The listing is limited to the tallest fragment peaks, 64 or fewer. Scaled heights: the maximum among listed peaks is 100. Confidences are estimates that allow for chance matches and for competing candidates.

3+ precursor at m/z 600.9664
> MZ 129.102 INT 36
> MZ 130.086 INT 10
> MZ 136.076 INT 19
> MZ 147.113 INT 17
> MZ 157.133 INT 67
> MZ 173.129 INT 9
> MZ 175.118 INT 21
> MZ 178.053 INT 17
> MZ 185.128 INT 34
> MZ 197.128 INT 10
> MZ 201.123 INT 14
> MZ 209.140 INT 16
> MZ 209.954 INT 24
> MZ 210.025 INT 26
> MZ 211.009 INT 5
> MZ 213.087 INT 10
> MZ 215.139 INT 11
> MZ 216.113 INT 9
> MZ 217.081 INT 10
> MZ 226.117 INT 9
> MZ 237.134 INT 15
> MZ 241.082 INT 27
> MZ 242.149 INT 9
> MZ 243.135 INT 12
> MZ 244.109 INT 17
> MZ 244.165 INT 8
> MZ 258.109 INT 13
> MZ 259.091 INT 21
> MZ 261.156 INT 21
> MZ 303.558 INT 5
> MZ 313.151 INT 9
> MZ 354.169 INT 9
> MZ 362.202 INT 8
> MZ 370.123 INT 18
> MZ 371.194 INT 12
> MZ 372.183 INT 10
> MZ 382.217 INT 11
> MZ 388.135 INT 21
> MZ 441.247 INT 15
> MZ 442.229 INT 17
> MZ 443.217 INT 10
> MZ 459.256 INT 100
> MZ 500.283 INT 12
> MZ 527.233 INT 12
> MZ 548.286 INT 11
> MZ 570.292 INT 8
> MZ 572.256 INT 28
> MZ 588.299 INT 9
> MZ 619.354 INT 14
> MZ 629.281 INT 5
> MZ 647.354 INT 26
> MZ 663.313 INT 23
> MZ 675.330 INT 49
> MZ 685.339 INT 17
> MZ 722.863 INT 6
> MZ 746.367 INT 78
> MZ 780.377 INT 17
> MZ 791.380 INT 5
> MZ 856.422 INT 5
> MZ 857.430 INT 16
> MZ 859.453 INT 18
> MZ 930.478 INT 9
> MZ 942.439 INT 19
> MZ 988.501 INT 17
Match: AIEEELQEIASEPTNK
Posterior probability: 0.99
Calculated monoisotopic mass: 1799.8789 Da
Error: -0.8 ppm
Explained intensity: 64%
Bond coverage: 13 of 15
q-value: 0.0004
Protein: Matrilin-2 (MATN2, O00339)
Protein positions: 797-812
Organism: Homo sapiens
Order not fixed by the main ion series: A1-I2
Annotated peaks: {"459.256": "y4", "746.367": "y7", "157.133": "a2", "675.330": "y6", "129.102": "y1-H2O", "185.128": "b2", "572.256": "b5", "241.082": "int EE-H2O", "259.091": "int EE", "388.135": "int EEE", "261.156": "y2", "942.439": "b8", "859.453": "y8", "370.123": "int EEE-H2O", "442.229": "y4-NH3", "685.339": "b6", "147.113": "y1", "988.501": "y9", "441.247": "y4-H2O", "258.109": "int QE", "243.135": "int IE", "371.194": "int ELQ", "215.139": "int IE-CO", "130.086": "y1-NH3", "217.081": "int SE", "443.217": "b4", "588.299": "y5", "242.149": "int LQ", "313.151": "int PTN", "362.202": "y3", "570.292": "y5-H2O", "856.422": "y15-H2O++"}

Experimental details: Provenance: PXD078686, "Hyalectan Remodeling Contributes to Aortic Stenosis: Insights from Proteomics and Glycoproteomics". This sample is of Homo sapiens origin. Sample conditions: material: aortic valve leaflet; extract: 4 M guanidine hydrochloride extract (core matrisome), deglycosylated. The enzyme used for digestion was trypsin. For these measurements the instrument was Q Exactive HF and fragmentation was done by HCD.